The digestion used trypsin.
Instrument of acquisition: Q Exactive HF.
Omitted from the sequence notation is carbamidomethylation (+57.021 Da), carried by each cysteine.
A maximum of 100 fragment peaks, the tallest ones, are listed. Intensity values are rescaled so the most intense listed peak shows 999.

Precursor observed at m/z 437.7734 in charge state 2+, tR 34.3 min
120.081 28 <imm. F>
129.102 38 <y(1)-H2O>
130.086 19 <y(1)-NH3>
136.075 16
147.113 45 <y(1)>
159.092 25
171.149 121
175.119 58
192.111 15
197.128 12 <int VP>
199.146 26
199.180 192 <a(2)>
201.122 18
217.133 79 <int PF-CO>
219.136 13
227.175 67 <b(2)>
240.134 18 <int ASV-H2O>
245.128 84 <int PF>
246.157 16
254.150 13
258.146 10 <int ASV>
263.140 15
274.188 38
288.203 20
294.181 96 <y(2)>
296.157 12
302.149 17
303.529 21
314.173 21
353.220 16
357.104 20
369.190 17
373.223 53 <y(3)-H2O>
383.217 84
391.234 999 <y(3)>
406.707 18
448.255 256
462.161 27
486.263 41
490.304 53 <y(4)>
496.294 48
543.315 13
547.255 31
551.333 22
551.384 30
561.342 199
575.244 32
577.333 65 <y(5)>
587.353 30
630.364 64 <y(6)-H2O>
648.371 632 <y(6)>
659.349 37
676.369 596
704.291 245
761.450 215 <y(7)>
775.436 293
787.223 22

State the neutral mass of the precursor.
873.532 Da, found by subtracting 1.00728 from the m/z and multiplying the difference by 2.

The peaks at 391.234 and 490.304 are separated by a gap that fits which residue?
The spacing of 99.070 matches valine (V), whose residue mass is 99.068.

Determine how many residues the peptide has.
Residue count: 8.

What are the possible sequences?
LLASVPFK (prob. 99%)

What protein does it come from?
Phosphoribosylaminoimidazole-succinocarboxamide synthase, chloroplastic (CHLRE_03g202113v5, A8JBQ5), residues 102 to 109.

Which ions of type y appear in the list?
y1, y2, y3, y4, y5, y6 and y7.

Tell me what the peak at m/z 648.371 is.
The ion y(6) gives the peak at m/z 648.371; it corresponds to the last 6 residues (ASVPFK), charge 1+.

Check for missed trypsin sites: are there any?
None.